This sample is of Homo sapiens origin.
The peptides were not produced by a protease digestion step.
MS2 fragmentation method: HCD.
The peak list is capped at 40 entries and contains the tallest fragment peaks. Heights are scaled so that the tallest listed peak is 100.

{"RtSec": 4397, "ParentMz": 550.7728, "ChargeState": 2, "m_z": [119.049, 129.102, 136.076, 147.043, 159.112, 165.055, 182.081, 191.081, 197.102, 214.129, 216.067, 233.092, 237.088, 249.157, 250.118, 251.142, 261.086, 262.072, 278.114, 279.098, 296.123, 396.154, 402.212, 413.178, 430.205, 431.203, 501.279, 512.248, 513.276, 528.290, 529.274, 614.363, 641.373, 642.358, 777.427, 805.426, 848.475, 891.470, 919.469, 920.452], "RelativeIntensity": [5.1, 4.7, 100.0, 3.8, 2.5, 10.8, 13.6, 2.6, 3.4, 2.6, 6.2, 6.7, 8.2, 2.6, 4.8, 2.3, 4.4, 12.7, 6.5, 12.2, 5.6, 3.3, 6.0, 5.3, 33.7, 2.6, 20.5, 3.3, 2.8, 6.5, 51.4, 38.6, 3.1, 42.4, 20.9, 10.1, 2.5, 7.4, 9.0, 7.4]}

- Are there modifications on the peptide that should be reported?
  The answer is no.

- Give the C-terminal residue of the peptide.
  Residue: tyrosine (Y).

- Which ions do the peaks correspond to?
  182.08: y1 +Y, 296.12: y2 +N, 214.13: b2 +GR, 430.21: b4 +SE, 529.27: b5 +V, 642.36: b6 +I, 805.43: b7 +Y, 919.47: b8 +N, 278.11: y2-H2O, 279.10: y2-NH3, 197.10: b2-NH3, 413.18: b4-NH3, 512.25: b5-NH3, 402.21: a4, 501.28: a5, 614.36: a6, 777.43: a7, 891.47: a8, 136.08: immonium Y

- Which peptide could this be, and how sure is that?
  GRSEVIYNY (0.99)

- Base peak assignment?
  The peak at m/z 136.076 is assigned to immonium Y, which represents the immonium ion of tyrosine.

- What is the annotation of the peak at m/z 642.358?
  For m/z 642.358, the assignment is b6: the first 6 residues (GRSEVI), charge 1+.

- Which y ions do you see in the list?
  y1 and y2.

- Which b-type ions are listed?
  b2, b4, b5, b6, b7 and b8.